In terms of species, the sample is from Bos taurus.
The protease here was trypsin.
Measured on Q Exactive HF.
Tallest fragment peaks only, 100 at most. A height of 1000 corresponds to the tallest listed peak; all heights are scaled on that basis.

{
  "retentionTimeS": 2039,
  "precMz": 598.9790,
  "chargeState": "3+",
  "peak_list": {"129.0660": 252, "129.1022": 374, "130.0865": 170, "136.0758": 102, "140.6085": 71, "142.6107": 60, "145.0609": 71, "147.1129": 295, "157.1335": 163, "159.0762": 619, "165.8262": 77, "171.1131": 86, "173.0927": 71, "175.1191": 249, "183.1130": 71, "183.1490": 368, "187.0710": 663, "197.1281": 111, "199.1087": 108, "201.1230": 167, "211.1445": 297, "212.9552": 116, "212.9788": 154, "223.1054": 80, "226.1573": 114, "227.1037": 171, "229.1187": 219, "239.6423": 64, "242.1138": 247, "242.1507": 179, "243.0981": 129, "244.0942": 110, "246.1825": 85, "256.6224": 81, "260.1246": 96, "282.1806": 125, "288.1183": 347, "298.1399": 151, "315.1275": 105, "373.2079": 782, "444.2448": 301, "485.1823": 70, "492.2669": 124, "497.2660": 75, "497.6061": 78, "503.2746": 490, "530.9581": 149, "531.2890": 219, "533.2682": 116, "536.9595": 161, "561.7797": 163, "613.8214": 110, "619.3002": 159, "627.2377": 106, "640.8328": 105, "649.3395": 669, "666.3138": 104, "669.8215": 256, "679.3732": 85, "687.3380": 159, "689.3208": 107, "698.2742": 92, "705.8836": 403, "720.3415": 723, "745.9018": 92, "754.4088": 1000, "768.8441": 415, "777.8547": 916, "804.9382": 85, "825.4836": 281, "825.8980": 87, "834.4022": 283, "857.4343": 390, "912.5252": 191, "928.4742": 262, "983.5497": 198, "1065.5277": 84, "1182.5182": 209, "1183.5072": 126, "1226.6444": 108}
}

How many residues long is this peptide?
17 residues long.

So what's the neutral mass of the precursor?
1793.915 Da, obtained as 3 × (m/z − 1.00728).

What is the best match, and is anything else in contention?
1. DATPLANEASPKPEQVK - 99%

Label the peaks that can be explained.
129.1022  y1-H2O+
130.0865  y1-NH3+
147.1129  y1+
159.0762  a2+
187.0710  b2+
246.1825  y2+
260.1246  a3+
282.1806  internal PLA
288.1183  b3+
315.1275  internal ANE
503.2746  y4+
536.9595  y15+++
613.8214  y11++
640.8328  y12-NH3++
649.3395  y12++
666.3138  b7-NH3+
679.3732  internal PKPEQV
705.8836  y13++
745.9018  y14-NH3++
754.4088  y14++
804.9382  y15++
825.4836  y7+
912.5252  y8+
983.5497  y9+
1226.6444  y11+
Likely interfering peptide: GALDTTDGHAGLNEAPEK [z=3] - b2+ 129.0660, b3+ 242.1507, y3+ 373.2079, y4+ 444.2448, y8+ 857.4343, y9+ 928.4742, y10+ 1065.5277